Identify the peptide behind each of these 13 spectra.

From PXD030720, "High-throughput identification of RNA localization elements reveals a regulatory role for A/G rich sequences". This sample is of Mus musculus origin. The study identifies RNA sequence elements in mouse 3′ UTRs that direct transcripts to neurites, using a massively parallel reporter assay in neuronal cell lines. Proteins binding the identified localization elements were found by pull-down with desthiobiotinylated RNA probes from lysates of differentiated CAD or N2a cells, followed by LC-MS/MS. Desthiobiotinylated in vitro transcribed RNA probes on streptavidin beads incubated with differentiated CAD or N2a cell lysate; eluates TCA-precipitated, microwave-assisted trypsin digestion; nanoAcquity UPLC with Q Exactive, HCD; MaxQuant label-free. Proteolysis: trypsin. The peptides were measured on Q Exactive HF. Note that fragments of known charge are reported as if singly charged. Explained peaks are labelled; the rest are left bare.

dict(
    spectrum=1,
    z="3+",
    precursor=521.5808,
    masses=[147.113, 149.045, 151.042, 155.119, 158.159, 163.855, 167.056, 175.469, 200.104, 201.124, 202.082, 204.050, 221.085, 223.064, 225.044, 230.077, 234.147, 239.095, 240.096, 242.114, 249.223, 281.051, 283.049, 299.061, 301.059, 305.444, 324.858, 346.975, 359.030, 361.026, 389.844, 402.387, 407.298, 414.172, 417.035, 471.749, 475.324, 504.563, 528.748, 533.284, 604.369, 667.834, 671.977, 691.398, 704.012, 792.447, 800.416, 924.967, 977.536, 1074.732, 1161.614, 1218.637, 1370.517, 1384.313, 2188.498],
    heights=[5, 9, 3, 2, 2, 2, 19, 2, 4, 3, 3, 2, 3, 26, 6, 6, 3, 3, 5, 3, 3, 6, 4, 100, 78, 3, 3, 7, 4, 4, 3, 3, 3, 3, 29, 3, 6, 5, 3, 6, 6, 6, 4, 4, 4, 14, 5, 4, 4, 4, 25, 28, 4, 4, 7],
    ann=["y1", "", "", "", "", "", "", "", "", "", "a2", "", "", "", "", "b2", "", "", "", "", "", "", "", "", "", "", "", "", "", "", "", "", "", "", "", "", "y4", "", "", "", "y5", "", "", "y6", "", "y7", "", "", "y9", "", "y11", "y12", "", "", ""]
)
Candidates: {"NDDGPSGQTSESLKK": "99%"}
Modified residues: none | Mass error: -0.9 ppm | Bonds covered: 9 of 14 | Protein's organism: Mus musculus | Measured neutral mass: 1561.721 Da

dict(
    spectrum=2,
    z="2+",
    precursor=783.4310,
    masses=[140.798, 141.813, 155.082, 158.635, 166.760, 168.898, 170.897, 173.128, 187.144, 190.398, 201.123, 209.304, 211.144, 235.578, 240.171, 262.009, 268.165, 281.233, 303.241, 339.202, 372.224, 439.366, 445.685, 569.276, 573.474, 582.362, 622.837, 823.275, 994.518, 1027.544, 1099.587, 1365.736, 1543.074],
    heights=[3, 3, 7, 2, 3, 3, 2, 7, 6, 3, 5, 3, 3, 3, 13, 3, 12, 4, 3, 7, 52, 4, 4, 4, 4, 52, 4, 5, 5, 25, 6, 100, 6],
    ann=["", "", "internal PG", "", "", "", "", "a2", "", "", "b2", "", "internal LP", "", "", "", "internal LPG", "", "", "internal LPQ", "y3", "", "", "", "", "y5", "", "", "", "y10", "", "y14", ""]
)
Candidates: {"SLPGLASSVGDPLPQK": "90%"}
Modified residues: none | Mass error: +0.9 ppm | Bonds covered: 4 of 15 | Protein's organism: Mus musculus | Measured neutral mass: 1564.847 Da

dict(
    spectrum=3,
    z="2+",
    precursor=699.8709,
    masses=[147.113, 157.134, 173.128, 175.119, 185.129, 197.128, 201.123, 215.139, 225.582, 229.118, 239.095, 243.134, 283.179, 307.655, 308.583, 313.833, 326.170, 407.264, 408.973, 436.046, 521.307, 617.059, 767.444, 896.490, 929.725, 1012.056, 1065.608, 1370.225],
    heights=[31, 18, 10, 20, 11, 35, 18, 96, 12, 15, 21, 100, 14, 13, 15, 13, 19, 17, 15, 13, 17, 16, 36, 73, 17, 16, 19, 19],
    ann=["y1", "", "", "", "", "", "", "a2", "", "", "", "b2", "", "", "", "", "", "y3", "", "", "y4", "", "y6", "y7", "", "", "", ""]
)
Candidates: {"LEIM(ox)EFVNFLK": "99%"}
Modified residues: oxidation on M4 | Mass error: +0.6 ppm | Bonds covered: 6 of 10 | Measured neutral mass: 1397.727 Da

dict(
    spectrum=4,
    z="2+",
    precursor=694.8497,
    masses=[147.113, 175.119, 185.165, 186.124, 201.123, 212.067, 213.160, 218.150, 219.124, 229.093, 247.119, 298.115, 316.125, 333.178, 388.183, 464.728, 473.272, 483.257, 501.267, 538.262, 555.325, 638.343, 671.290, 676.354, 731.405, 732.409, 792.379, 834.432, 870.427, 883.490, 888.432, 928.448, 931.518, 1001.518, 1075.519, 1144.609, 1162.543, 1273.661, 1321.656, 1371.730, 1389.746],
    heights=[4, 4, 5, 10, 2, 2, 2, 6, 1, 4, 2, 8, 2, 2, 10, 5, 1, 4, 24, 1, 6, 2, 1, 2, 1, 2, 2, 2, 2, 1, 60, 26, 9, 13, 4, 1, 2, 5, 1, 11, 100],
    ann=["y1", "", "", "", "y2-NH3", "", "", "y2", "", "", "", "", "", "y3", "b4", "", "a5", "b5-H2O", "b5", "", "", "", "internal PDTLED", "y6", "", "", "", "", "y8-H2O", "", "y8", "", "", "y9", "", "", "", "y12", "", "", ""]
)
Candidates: {"DSGKLPDTLEDAK": "99%"}
Modified residues: none | Mass error: +1.3 ppm | Bonds covered: 7 of 12 | Protein's organism: Mus musculus | Measured neutral mass: 1387.685 Da

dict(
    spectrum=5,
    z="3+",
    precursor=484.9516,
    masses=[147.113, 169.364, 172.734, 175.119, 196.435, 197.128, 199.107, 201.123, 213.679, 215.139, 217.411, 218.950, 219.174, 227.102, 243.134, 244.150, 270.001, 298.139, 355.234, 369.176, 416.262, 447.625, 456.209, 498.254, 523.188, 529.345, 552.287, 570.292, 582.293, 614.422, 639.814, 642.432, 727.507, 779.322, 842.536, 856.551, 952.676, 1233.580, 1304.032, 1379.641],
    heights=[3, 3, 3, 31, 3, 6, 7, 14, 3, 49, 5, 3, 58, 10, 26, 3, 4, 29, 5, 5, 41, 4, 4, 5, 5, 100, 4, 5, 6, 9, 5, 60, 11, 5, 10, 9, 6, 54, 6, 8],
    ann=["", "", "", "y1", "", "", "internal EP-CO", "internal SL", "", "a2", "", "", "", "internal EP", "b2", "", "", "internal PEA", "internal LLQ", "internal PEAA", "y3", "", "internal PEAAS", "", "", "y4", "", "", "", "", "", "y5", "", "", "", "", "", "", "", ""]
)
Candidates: {"LEPEAASLLLQLR": "99%"}
Modified residues: none | Mass error: -1.2 ppm | Bonds covered: 5 of 12 | Protein's organism: Mus musculus | Measured neutral mass: 1451.833 Da

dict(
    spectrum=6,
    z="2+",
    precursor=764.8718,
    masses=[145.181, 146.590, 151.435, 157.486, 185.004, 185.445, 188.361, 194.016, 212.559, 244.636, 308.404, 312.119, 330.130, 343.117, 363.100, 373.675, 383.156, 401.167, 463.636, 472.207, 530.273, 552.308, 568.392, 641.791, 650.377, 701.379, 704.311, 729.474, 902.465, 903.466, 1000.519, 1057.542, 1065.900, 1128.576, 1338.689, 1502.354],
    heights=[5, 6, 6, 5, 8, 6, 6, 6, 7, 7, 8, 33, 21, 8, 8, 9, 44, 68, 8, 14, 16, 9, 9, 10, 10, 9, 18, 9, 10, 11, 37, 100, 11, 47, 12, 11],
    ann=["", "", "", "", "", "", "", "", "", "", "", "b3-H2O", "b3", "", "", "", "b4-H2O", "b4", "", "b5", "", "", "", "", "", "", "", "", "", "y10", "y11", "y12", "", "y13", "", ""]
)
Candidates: {"(ac)-ADTAAGPGGSGTRPGSK": "90%"}
Modified residues: acetylation on the N-terminus | Mass error: +0.8 ppm | Bonds covered: 5 of 16 | Protein's organism: Mus musculus | Measured neutral mass: 1527.729 Da

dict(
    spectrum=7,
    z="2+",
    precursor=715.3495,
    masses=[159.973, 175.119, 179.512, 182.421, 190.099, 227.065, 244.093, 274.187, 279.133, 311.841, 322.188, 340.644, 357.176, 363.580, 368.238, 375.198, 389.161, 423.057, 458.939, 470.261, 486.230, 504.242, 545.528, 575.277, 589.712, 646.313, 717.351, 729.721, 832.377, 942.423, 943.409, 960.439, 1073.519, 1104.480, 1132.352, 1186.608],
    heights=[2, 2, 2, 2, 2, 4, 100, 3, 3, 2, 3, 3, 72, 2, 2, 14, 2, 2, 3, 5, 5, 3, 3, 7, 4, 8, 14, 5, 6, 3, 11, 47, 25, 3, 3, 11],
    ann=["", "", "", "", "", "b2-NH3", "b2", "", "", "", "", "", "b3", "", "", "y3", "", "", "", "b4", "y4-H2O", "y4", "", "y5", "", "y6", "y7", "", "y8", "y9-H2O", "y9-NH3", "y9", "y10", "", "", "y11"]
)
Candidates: {"DQLIQDAAAENNK": "99%"}
Modified residues: none | Mass error: -0.0 ppm | Bonds covered: 9 of 12 | Protein's organism: Mus musculus | Measured neutral mass: 1428.684 Da

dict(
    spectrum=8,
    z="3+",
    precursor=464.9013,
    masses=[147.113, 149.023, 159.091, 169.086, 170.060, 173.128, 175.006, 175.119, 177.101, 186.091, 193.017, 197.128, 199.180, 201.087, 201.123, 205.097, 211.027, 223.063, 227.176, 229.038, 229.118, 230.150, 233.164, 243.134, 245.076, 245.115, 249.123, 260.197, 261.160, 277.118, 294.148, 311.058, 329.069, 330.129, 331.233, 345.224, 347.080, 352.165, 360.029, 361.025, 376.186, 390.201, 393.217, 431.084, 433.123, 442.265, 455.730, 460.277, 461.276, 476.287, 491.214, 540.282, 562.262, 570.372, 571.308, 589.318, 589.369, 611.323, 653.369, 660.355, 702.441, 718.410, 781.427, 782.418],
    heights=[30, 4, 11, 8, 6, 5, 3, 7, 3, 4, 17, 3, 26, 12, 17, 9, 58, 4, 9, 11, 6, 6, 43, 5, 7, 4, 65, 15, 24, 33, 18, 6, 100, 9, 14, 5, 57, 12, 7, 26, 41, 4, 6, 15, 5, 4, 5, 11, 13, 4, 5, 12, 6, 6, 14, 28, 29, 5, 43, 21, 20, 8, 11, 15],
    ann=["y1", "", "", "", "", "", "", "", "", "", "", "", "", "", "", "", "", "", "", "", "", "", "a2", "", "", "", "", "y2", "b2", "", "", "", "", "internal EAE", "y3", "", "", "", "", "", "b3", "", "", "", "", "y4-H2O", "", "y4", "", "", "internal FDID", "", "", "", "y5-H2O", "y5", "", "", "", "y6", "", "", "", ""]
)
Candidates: {"IFDIDEAEEAIK": "99%"}
Modified residues: none | Mass error: +0.0 ppm | Bonds covered: 8 of 11 | Protein's organism: Mus musculus | Measured neutral mass: 1391.682 Da

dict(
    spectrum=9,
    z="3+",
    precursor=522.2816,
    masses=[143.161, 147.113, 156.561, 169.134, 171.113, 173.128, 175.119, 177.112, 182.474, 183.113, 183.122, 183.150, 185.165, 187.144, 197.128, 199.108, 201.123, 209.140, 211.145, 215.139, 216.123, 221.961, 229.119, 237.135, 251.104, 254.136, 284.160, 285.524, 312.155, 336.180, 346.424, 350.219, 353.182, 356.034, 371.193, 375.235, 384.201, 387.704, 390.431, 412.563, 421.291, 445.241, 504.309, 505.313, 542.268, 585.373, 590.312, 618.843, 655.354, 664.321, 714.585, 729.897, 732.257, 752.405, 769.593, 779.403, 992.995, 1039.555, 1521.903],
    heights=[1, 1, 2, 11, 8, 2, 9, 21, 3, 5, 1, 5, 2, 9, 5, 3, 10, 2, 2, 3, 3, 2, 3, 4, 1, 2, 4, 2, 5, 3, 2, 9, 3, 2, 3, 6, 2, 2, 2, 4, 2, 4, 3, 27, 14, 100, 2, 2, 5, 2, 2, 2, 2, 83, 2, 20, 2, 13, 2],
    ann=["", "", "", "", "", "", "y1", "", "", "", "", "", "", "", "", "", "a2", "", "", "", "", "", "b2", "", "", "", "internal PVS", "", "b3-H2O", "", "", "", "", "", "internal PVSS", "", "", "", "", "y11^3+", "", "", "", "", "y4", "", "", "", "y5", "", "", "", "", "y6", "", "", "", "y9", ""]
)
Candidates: {"EVTPVSSIPIETHR": "90%"}
Modified residues: none | Mass error: -1.7 ppm | Bonds covered: 7 of 13 | Measured neutral mass: 1563.823 Da

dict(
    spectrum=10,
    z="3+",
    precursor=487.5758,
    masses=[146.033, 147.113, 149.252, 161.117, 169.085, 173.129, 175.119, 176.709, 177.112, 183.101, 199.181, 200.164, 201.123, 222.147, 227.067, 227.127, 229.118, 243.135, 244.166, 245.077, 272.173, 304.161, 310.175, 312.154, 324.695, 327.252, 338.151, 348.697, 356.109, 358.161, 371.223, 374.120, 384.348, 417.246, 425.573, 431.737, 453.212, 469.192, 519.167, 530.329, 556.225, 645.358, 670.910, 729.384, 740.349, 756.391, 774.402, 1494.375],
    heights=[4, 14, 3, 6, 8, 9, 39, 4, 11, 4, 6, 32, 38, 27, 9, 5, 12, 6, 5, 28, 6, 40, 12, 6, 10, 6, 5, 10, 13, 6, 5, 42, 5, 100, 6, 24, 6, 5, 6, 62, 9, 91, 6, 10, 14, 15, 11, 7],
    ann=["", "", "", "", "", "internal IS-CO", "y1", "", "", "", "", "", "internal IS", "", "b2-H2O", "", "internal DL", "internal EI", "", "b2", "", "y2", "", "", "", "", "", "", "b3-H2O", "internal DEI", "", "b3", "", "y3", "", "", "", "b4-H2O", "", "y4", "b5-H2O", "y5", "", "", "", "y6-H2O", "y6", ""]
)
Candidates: {"EDEISLEDLIER": "99%"}
Modified residues: none | Mass error: +0.9 ppm | Bonds covered: 8 of 11 | Protein's organism: Mus musculus | Measured neutral mass: 1459.706 Da

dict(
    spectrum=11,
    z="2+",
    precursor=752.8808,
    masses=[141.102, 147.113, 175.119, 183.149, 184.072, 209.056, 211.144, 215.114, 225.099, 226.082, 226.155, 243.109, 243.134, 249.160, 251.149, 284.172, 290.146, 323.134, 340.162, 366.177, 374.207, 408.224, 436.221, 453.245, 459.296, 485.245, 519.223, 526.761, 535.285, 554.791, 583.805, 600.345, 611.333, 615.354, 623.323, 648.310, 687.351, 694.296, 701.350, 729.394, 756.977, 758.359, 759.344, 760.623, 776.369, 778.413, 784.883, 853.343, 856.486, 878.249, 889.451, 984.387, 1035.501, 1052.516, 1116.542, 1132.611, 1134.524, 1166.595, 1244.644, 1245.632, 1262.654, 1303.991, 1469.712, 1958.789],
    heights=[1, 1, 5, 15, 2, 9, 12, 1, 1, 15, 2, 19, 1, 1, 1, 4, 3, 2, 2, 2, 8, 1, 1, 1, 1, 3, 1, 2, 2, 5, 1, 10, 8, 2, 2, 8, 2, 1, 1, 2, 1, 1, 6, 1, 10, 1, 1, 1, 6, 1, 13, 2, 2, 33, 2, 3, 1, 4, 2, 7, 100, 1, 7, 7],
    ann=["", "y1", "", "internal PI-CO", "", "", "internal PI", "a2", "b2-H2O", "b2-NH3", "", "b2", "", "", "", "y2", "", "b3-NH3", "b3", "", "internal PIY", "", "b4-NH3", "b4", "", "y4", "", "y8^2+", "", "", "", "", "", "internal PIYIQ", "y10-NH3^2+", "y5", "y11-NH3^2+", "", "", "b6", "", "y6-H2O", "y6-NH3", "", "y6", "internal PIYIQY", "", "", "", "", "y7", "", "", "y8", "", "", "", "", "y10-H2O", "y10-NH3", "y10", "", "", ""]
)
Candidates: {"NQPIYIQYSNHK": "99%"}
Modified residues: none | Mass error: +0.0 ppm | Bonds covered: 9 of 11 | Protein's organism: Mus musculus | Measured neutral mass: 1503.747 Da

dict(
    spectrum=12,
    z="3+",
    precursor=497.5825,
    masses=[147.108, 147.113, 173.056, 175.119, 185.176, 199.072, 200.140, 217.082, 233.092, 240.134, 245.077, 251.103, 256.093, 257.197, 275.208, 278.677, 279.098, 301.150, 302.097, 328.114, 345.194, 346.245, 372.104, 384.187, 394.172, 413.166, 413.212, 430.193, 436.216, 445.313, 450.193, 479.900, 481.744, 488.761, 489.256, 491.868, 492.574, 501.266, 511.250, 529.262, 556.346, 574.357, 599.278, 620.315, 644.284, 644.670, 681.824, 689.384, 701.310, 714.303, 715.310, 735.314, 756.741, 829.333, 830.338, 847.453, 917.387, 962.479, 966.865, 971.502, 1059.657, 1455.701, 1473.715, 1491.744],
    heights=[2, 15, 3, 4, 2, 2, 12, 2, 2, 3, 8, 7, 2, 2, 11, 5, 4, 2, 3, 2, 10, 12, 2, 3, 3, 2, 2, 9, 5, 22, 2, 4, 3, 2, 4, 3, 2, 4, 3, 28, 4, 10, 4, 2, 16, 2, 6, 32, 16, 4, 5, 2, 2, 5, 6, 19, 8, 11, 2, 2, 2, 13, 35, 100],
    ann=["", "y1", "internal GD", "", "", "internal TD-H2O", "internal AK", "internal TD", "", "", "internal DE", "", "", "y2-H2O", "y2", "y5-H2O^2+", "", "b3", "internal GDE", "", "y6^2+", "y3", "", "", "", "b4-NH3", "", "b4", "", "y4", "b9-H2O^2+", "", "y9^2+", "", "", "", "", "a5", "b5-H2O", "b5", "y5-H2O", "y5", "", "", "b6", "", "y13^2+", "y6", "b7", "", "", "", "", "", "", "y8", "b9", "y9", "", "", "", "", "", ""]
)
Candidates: {"KGDEVDGTDEVAKK": "99%"}
Modified residues: none | Mass error: -0.2 ppm | Bonds covered: 12 of 13 | Protein's organism: Mus musculus | Measured neutral mass: 1489.726 Da

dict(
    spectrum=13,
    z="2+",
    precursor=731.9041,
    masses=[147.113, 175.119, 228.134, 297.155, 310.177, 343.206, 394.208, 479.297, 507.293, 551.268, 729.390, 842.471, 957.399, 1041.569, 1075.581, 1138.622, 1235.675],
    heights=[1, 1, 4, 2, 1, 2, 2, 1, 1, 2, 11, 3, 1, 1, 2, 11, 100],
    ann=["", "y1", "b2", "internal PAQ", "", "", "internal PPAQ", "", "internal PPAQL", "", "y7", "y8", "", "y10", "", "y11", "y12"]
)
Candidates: {"LNPPAQLPASEGLR": "90%"}
Modified residues: none | Mass error: -0.2 ppm | Bonds covered: 6 of 13 | Protein's organism: Mus musculus | Measured neutral mass: 1461.794 Da